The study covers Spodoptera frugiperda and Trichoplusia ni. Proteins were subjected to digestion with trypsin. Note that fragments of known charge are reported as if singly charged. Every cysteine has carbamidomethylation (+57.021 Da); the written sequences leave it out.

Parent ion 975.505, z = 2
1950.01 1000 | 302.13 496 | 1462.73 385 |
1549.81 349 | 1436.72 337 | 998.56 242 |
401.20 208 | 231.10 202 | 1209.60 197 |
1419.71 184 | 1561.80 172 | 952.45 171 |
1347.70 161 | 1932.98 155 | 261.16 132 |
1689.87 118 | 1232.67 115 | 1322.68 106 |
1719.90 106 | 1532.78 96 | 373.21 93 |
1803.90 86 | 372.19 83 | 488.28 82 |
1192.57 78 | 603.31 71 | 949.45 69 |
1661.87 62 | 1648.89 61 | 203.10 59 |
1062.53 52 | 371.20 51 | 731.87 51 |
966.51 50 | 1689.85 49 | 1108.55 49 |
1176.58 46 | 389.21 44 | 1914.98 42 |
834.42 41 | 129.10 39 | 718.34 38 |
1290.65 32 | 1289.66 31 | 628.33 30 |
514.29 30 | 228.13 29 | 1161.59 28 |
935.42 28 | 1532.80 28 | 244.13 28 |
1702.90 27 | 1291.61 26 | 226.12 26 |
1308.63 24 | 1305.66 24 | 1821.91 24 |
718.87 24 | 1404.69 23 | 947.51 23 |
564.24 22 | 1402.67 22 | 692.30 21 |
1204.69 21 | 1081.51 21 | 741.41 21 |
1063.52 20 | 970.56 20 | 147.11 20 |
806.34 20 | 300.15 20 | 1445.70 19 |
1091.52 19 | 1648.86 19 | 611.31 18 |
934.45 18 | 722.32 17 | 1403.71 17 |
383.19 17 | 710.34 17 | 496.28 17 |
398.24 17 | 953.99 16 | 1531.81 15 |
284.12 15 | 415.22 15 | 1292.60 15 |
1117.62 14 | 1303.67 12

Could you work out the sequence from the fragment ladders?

The uncharged mass of the precursor at m/z 975.505 (2+) is 1948.995 Da.

y ladder, read from the C-terminal end, beginning with water plus a proton (19.018):
y1 147.11: +128.09 = K
y2 261.16: +114.05 = N
y3 389.21: +128.05 = Q
y4 488.28: +99.07 = V
y5 603.31: +115.03 = D
y6 718.34: +115.03 = D
y8 952.45: +234.11 = a gap, perhaps A + Y, or F + S, or H + P
y9 1108.55: +156.10 = R
y10 1209.60: +101.05 = T
y11 1322.68: +113.08 = L/I
y12 1436.72: +114.04 = N
y13 1549.81: +113.09 = L/I
y14 1648.89: +99.08 = V
Step from the final y ion to the whole peptide (MH+): 301.11 = a gap, perhaps D + W

From a start of one proton (1.007), the b ions read from the N-terminal end:
b2 231.10: +230.09 = a gap, perhaps E + T, or M + V
b3 302.13: +71.03 = A
b4 401.20: +99.07 = V
b5 514.29: +113.09 = L/I
b6 628.33: +114.04 = N
b7 741.41: +113.08 = L/I
b9 998.56: +257.15 = a gap, perhaps E + K, or R + T
b11 1232.67: +234.11 = a gap, perhaps A + Y, or F + S, or H + P
b12 1347.70: +115.03 = D
b13 1462.73: +115.03 = D
b14 1561.80: +99.07 = V
b15 1689.85: +128.05 = Q
b16 1803.90: +114.05 = N
From: last b ion; to: whole peptide (MH+ - H2O); difference: 128.09 = K

These steps get as far as <gap 230.09>AVLNLTR<gap 234.11>DDVQNK, leaving the gaps open. Each L may be isoleucine.

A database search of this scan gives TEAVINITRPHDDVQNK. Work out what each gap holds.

The gap of 230.09 is TE, calculated 230.090.
The gap of 234.11 is PH, calculated 234.112.
The whole peptide comes to 1948.997 Da, against 1948.995 measured.

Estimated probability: 99%
Annotated peaks: 129.10 -> y1-H2O, 147.11 -> y1, 203.10 -> a2, 228.13 -> internal-IN, 231.10 -> b2, 244.13 -> y2-NH3, 261.16 -> y2, 284.12 -> b3-H2O, 300.15 -> internal-EAV, 302.13 -> b3, 371.20 -> y3-H2O, 372.19 -> y3-NH3, 373.21 -> a4, 383.19 -> b4-H2O, 389.21 -> y3, 398.24 -> internal-AVIN, 401.20 -> b4, 488.28 -> y4, 496.28 -> b5-H2O, 514.29 -> b5, 564.24 -> internal-PHDDV, 603.31 -> y5, 611.31 -> b6-NH3, 628.33 -> b6, 692.30 -> internal-PHDDVQ, 718.34 -> y6, 718.87 -> y12++, 731.87 -> b13++, 741.41 -> b7, 934.45 -> y8-H2O, 935.42 -> y8-NH3, 952.45 -> y8, 966.51 -> p-H2O++, 970.56 -> a9, 998.56 -> b9, 1091.52 -> y9-NH3, 1108.55 -> y9, 1192.57 -> y10-NH3, 1209.60 -> y10, 1232.67 -> b11, 1305.66 -> y11-NH3, 1322.68 -> y11, 1347.70 -> b12, 1419.71 -> y12-NH3, 1436.72 -> y12, 1445.70 -> b13-NH3, 1462.73 -> b13, 1532.78 -> y13-NH3, 1549.81 -> y13, 1561.80 -> b14, 1648.89 -> y14, 1661.87 -> a15, 1689.85 -> b15, 1702.90 -> y15-NH3, 1719.90 -> y15, 1803.90 -> b16, 1950.01 -> p